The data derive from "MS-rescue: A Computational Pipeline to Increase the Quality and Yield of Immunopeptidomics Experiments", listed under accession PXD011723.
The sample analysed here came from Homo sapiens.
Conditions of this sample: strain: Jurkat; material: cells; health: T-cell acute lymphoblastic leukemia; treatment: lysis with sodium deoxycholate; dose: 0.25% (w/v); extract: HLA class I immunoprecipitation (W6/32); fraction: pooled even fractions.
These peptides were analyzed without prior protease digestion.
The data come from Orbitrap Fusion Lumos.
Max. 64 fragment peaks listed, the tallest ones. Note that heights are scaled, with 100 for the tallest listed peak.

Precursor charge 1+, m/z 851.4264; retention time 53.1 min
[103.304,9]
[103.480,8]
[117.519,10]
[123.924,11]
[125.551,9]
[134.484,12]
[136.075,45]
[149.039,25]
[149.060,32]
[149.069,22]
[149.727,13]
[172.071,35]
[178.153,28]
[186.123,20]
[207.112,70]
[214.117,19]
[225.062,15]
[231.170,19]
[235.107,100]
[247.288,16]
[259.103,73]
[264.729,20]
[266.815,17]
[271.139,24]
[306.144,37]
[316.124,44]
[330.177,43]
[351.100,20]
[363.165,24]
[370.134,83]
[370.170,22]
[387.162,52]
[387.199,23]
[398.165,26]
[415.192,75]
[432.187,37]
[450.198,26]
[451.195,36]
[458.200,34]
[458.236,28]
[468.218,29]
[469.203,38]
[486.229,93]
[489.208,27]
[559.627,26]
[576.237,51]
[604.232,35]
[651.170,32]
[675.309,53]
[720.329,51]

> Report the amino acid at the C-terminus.
It is leucine or isoleucine (L/I).

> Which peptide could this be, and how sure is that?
{"AYAGSGNVL": 0.99}

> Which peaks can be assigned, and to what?
136.075 [imm(Y)] | 207.112 [a2] | 231.170 [y2] | 235.107 [b2] | 259.103 [int(SGN)] | 271.139 [int(GNV)] | 306.144 [b3] | 316.124 [int(GSGN)] | 363.165 [b4] | 432.187 [b5-18] | 450.198 [b5] | 489.208 [b6-18] | 604.232 [b7-17] | 720.329 [b8]

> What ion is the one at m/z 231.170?
At m/z 231.170: y2, corresponding to the last 2 residues (VL), charge 1+.

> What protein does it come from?
26S proteasome non-ATPase regulatory subunit 2 (PSMD2, Q13200), residues 599 to 607.